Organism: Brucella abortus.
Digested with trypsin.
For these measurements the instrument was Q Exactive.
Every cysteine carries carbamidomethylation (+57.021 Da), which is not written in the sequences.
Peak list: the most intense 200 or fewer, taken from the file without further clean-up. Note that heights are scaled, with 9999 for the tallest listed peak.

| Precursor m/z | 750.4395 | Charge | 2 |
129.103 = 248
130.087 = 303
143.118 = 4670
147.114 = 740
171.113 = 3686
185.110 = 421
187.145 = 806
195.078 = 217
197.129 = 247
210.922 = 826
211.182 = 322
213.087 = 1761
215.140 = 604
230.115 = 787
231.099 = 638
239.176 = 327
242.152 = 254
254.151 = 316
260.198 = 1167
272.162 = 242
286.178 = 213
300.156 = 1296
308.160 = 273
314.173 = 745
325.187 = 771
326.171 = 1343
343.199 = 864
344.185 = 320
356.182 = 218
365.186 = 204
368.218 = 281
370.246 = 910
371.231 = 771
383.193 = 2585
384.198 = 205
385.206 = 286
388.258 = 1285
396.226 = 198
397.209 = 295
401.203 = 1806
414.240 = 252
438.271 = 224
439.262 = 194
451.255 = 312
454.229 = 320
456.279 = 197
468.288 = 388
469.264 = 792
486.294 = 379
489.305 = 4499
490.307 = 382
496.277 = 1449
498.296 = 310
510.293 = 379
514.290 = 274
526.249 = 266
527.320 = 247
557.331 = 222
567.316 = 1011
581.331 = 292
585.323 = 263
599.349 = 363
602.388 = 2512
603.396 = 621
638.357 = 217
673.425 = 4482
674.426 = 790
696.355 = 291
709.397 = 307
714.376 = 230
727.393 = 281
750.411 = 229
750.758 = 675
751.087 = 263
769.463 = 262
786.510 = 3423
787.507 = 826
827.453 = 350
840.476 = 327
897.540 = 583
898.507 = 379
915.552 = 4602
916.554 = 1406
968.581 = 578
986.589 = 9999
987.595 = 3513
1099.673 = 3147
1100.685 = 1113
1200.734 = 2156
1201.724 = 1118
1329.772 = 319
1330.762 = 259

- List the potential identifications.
  GLETLAELALTQLK
How sure: 0.99

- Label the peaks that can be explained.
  [(147.114, "y1"), (260.198, "y2"), (388.258, "y3"), (489.305, "y4"), (602.388, "y5"), (673.425, "y6"), (786.510, "y7"), (915.552, "y8"), (986.589, "y9"), (1099.673, "y10"), (1200.734, "y11"), (1329.772, "y12"), (171.113, "b2"), (300.156, "b3"), (401.203, "b4"), (514.290, "b5"), (585.323, "b6"), (714.376, "b7"), (827.453, "b8"), (129.103, "y1-18"), (130.087, "y1-17"), (370.246, "y3-18"), (371.231, "y3-17"), (897.540, "y8-18"), (968.581, "y9-18"), (383.193, "b4-18"), (496.277, "b5-18"), (567.316, "b6-18"), (696.355, "b7-18"), (143.118, "a2"), (272.162, "a3"), (486.294, "a5"), (557.331, "a6"), (187.145, "internal TL-28"), (197.129, "internal TL-18"), (213.087, "internal ET-18"), (215.140, "internal TL"), (230.115, "internal TQ"), (231.099, "internal ET"), (242.152, "internal QL"), (286.178, "internal TLA"), (314.173, "internal LAE"), (325.187, "internal LTQ-18"), (326.171, "internal LET-18"), (343.199, "internal LTQ"), (344.185, "internal LET"), (385.206, "internal AELA"), (384.198, "b4-18 13C"), (490.307, "y4 13C"), (603.396, "y5 13C"), (674.426, "y6 13C"), (787.507, "y7 13C"), (916.554, "y8 13C"), (987.595, "y9 13C"), (1100.685, "y10 13C")]

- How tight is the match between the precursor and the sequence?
  Computed m/z 750.4376, giving +2.5 ppm error.

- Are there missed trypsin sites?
  There are none.